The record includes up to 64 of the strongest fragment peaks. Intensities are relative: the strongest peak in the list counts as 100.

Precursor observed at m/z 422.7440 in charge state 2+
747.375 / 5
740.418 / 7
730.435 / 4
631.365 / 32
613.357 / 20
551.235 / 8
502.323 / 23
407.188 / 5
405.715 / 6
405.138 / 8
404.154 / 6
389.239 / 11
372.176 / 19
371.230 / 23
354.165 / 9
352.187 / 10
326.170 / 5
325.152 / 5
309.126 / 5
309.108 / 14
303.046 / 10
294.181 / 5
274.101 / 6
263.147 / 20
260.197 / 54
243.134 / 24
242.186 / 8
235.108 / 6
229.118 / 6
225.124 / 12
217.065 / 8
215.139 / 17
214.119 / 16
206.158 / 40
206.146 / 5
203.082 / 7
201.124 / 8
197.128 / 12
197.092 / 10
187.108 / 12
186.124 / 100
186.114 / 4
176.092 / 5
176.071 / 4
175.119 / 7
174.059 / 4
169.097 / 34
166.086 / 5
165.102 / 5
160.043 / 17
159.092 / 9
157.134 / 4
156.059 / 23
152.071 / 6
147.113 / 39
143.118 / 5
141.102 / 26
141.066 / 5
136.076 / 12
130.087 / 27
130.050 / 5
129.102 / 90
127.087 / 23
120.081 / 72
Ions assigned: y1 +K 147.113; y2 +L 260.197; y3 +E 389.239; y4 +L 502.323; y5 +E 631.365; y6 +V 730.435; b2 +NV 214.119; y1-18 129.102; y1-17 130.087; y2-18 242.186; y3-18 371.230; y5-18 613.357; b2-17 197.092; b3-18 325.152; a2 186.124; internal ELE-18 354.165; internal ELE 372.176
Possible identities:
1. NVELELK	0.99
Modified residues: none
Elemental formula: C37H65N9O13
Monoisotopic mass: 843.4702 Da
Precursor mass error: +3.9 ppm
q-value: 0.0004
Protein's organism: Homo sapiens
Cleavage: one end was not made by the enzyme
Order taken from the database: none

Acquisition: Sampled organism(s): Homo sapiens. Proteins were digested with trypsin. The mass spectrometer used was Q Exactive HF, with HCD as the fragmentation method.